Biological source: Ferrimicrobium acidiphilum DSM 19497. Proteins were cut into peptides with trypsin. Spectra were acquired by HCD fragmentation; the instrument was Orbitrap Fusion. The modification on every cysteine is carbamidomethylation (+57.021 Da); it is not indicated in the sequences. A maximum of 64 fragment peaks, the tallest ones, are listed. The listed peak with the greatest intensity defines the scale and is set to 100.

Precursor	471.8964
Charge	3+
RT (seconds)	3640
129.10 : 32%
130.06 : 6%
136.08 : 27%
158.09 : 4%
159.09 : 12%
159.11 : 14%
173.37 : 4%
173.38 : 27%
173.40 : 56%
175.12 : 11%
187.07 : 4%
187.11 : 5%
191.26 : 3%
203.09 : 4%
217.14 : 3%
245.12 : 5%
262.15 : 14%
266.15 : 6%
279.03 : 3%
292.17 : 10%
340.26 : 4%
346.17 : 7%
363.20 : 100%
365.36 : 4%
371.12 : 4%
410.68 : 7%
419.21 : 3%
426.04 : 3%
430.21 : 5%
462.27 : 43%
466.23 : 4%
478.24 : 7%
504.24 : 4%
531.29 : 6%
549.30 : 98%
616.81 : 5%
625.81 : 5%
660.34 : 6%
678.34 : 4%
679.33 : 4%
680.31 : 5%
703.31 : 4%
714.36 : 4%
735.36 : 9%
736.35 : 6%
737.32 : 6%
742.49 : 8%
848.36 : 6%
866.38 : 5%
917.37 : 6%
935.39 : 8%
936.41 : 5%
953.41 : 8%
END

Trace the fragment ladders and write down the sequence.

From precursor m/z 471.8964 and charge 3+, the neutral mass comes to 1412.667 Da.

y ions, from the C-terminus, starting at water plus a proton (19.018):
y1 175.12: +156.10 = R
y2 262.15: +87.03 = S
y3 363.20: +101.05 = T
y4 462.27: +99.07 = V
y5 549.30: +87.03 = S
y6 678.34: +129.04 = E
y7 735.36: +57.02 = G
Interval from the last y ion to the full peptide (MH+): 678.31 = a gap, left open

b series, reading in from the N-terminus, initial value a proton (1.007):
b2 292.17: +291.16 = maybe K + Y; order not shown
b3 478.24: +186.07 = W
b ion 736.35: +258.11 = a gap, left open

b 478.24 plus y 735.36 differs from the neutral mass plus two protons by 201.08 = maybe N + S; order not shown

What the steps support is (291.16 Da)W(201.08 Da)GESVTSR; they leave the rest open.

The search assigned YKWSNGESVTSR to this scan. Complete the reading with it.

YK accounts for the 291.16 gap (calc. 291.158).
SN accounts for the 201.08 gap (calc. 201.075).
The peptide's calculated mass is 1412.668 Da.

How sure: 0.99
Peak labels: [(175.12, "y1 +R"), (262.15, "y2 +S"), (363.20, "y3 +T"), (462.27, "y4 +V"), (549.30, "y5 +S"), (678.34, "y6 +E"), (735.36, "y7 +G"), (625.81, "y11++"), (292.17, "b2 +YK"), (478.24, "b3 +W"), (736.35, "b6 +SNG"), (158.09, "y1-NH3"), (245.12, "y2-NH3"), (346.17, "y3-NH3"), (531.29, "y5-H2O"), (266.15, "y5-H2O++"), (660.34, "y6-H2O"), (616.81, "y11-H2O++"), (848.36, "b7-NH3"), (935.39, "b8-NH3"), (466.23, "parent-NH3+++"), (159.11, "internal SV-CO"), (187.07, "internal GE"), (187.11, "internal SV"), (136.08, "imm. Y"), (159.09, "imm. W")]